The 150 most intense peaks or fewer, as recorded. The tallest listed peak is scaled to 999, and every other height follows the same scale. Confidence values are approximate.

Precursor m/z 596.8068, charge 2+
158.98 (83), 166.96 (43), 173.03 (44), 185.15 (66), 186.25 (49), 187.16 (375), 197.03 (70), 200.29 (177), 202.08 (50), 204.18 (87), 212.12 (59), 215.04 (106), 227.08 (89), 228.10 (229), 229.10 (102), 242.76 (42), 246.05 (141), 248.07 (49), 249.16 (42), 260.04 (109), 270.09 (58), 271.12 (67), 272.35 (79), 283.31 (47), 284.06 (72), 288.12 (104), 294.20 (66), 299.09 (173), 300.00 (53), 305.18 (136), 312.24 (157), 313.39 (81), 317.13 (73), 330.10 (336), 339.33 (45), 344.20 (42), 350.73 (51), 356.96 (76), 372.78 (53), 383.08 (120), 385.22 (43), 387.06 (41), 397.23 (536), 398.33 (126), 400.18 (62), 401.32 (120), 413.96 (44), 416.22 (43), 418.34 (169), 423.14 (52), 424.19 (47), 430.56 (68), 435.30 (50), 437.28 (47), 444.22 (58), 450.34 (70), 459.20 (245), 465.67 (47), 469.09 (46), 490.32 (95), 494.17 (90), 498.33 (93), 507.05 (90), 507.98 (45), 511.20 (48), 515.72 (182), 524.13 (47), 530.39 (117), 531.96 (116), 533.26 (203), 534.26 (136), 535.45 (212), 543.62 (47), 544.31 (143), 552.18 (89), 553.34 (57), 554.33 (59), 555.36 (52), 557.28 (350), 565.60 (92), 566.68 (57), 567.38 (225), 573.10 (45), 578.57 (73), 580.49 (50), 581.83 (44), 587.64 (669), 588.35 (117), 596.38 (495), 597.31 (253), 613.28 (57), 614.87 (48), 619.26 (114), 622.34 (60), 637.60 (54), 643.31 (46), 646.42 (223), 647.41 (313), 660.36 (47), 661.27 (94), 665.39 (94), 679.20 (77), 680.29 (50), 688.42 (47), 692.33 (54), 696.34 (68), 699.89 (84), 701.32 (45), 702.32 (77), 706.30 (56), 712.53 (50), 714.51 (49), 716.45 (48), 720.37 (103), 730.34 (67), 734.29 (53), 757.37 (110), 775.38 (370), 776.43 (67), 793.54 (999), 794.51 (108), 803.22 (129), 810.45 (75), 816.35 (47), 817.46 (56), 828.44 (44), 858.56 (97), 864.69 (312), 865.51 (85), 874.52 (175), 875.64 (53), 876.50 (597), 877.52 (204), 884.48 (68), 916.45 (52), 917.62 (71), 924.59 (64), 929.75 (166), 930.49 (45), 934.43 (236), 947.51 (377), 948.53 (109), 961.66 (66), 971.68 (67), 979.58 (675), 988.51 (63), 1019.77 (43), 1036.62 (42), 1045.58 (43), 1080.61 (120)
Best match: SGTATEIDITGK
Estimated probability: 99%
Other candidates: n/a
PTMs: none
Formula: C49H85N13O21
Calculated monoisotopic mass: 1191.5983 Da
Precursor error: +0.6 ppm
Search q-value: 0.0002
Residues the ladder does not order: S1-T3, T5-E6, D8-I9, G11-K12
Matched peaks:
  204.18 y2
  305.18 y3
  533.26 y5
  646.42 y6
  876.50 y8
  947.51 y9
  246.05 b3
  317.13 b4
  660.36 b7
  187.16 y2-NH3
  288.12 y3-NH3
  930.49 y9-NH3
  228.10 b3-H2O
  299.09 b4-H2O
  418.34 y4 or b5
  757.37 b8-H2O or y7-H2O
  775.38 y7 or b8
  587.64 parent-H2O^2
  877.52 y8 M+1
  948.53 y9 M+1

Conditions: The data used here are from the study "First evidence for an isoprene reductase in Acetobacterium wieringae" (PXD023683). The sample: organism: enrichment culture (Acetobacterium wieringae and Comamonas sp.); material: cells; medium: H2/bicarbonate minimal medium; treatment: no isoprene; time: 10 days. Digest: trypsin. Note that the data were acquired on Orbitrap Fusion Lumos with HCD fragmentation. Fragment m/z values are accurate only to about 0.5.